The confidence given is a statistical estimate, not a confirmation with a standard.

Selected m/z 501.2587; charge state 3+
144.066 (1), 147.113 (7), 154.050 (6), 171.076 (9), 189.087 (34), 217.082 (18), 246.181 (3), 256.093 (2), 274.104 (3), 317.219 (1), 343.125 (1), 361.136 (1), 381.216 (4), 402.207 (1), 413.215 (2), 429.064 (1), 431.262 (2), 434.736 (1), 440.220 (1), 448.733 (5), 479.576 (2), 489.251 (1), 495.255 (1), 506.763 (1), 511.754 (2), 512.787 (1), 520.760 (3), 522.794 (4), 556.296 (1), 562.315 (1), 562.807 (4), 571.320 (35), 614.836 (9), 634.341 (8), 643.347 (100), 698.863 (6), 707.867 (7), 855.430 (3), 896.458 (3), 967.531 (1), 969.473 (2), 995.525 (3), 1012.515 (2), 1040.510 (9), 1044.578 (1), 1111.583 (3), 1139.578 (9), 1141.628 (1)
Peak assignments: 643.347 -> y12(2+), 571.320 -> y10(2+), 189.087 -> a2, 217.082 -> b2, 614.836 -> y11(2+), 634.341 -> y12-18(2+), 147.113 -> y1, 707.867 -> y13(2+), 698.863 -> y13-18(2+), 522.794 -> y9(2+), 562.807 -> y10-17(2+), 274.104 -> b3, 246.181 -> y2, 431.262 -> y4, 256.093 -> b3-18, 1141.628 -> y10, 495.255 -> prec-18(3+), 1044.578 -> y9, 361.136 -> b4, 562.315 -> y10-18(2+), 317.219 -> y3, 343.125 -> b4-18
Peptide: SEGSPSQRLENAVK
Conf.: 99%
Mods: none
Theoretical neutral mass: 1500.7532 Da
Matched intensity: 76%
Bond coverage: 9 of 13
Source protein: Mitogen-activated protein kinase kinase kinase kinase 4 (MAP4K4, O95819)
Protein positions: 712-725
Organism: Homo sapiens
Order not fixed by the main ion series: S6-E10

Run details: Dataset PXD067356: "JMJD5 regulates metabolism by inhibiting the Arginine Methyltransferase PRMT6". Organisms in this study: Homo sapiens and Mus musculus. The sample: genotype: JMJD5 catalytically dead mutant. Digestion of the proteins employed trypsin. Instrument: Orbitrap Fusion Lumos (fragmentation by HCD).